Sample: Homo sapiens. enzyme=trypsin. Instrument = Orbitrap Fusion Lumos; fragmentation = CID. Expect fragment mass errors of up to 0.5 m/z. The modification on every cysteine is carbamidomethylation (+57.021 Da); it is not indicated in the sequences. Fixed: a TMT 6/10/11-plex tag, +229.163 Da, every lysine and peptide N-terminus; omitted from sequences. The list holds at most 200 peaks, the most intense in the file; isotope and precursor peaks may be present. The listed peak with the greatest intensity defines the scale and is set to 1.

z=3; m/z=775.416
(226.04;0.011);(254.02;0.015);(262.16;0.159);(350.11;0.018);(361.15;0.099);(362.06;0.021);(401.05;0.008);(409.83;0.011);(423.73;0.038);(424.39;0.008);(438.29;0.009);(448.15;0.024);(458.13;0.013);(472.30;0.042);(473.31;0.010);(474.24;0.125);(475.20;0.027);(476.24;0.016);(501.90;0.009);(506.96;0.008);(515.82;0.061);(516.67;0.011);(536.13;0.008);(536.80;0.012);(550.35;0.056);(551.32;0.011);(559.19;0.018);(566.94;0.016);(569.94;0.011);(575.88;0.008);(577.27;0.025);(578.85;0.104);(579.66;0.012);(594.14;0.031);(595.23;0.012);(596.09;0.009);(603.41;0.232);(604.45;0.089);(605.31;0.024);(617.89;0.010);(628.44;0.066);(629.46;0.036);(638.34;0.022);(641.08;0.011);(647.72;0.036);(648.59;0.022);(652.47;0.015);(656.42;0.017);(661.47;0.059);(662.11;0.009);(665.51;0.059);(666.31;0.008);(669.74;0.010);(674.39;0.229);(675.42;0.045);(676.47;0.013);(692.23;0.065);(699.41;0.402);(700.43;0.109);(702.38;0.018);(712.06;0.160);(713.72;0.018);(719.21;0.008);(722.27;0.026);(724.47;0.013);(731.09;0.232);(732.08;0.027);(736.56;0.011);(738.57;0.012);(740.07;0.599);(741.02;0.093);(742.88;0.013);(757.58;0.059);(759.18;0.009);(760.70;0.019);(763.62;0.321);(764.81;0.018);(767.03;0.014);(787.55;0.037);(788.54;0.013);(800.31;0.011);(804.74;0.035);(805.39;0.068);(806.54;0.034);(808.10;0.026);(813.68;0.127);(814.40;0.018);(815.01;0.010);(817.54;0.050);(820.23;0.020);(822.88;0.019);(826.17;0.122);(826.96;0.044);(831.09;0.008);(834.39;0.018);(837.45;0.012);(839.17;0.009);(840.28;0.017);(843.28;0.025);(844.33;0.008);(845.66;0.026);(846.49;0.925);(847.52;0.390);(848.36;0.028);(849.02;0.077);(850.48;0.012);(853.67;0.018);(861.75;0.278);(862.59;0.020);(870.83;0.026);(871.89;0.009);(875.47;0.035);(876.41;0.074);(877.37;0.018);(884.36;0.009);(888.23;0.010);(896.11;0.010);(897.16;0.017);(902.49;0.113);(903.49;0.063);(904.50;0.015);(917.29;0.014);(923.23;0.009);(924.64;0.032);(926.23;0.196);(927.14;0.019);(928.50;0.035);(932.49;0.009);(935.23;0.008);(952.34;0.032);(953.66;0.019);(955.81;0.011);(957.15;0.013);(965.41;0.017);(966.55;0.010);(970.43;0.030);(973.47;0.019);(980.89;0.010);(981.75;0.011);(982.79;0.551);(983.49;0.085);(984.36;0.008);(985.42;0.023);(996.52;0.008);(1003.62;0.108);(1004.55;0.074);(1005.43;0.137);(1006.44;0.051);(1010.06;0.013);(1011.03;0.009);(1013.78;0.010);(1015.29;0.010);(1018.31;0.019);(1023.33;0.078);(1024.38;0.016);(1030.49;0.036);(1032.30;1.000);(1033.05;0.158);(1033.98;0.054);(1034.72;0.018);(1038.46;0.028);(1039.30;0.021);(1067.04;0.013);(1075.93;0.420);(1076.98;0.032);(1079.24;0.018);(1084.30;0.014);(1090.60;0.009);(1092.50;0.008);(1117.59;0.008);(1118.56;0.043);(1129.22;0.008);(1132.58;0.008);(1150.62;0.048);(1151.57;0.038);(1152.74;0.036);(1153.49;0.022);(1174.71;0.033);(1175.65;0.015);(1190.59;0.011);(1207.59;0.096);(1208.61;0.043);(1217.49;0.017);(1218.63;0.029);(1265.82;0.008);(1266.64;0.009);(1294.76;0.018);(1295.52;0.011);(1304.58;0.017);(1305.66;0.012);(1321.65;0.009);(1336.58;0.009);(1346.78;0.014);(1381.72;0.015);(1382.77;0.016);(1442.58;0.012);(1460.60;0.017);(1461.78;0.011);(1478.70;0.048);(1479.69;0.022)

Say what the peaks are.
y(2)+ 262.16, y(3)+ 361.15, y(4)+ 474.24, y(5)+ 603.41, y(6)+ 674.39, y(7)+ 787.55, y(8)+ 902.49, y(9)+ 1003.62, y(10)+ 1150.62, y(11)+ 1207.59, y(14)+ 1478.70, y(14)++ 740.07, y(15)++ 813.68, y(16)++ 849.02, b(4)+ 628.44, b(5)+ 699.41, b(6)+ 846.49, b(8)+ 1030.49, b(10)+ 1174.71, b(11)++ 661.47, b(12)++ 712.06, b(14)++ 826.17, b(15)++ 861.75, b(16)++ 926.23, b(17)++ 982.79, b(18)++ 1032.30, b(19)++ 1075.93, y(14)-H2O++ 731.09, b(10)-H2O++ 578.85, y(3)+ isotope 362.06, y(4)+ isotope 475.20, y(6)+ isotope 675.42, b(5)+ isotope 700.43, y(7)+ isotope 788.54, b(6)+ isotope 847.52, y(8)+ isotope 903.49, y(9)+ isotope 1004.55, y(10)+ isotope 1151.57, b(10)+ isotope 1175.65, y(11)+ isotope 1208.61, y(14)+ isotope 1479.69

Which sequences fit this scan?
ADVLAFPSSGFTDLAEIVSR [0.99]

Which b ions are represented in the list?
b4, b5, b6, b8, b10, b11, b12, b14, b15, b16, b17, b18 and b19.

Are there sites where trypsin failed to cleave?
No missed sites.